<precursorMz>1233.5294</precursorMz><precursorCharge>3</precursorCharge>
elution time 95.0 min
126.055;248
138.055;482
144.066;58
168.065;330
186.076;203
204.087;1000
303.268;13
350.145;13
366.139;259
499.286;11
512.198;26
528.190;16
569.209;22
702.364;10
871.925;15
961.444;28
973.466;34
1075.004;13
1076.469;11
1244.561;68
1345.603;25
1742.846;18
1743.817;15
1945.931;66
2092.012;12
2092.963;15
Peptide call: IGNITPADAGTYYC[Carbamidomethyl]VK, glycosylated (about 1956 Da of glycan, composition uncertain)
Probability correct: 90%
Also possible: none
Matched peaks: 138.055 = oxonium HexNAc fragment, 144.066 = oxonium HexNAc fragment, 168.065 = oxonium HexNAc-2H2O, 186.076 = oxonium HexNAc-H2O, 204.087 = oxonium HexNAc, 366.139 = oxonium HexHexNAc, 499.286 = b5, 512.198 = oxonium HexHexNAcFuc, 528.190 = oxonium Hex2HexNAc, 871.925 = Y0++, 961.444 = y8, 973.466 = Y1++, 1075.004 = Y2++, 1076.469 = y9, 1244.561 = y11, 1345.603 = y12, 1742.846 = Y0, 1945.931 = Y1

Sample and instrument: The sample under study is from Homo sapiens. Recorded for this sample: material: brain tissue; clinical group: idiopathic Parkinson's disease. Protease used: trypsin. The instrument in this experiment was Q Exactive HF; ions were fragmented by HCD.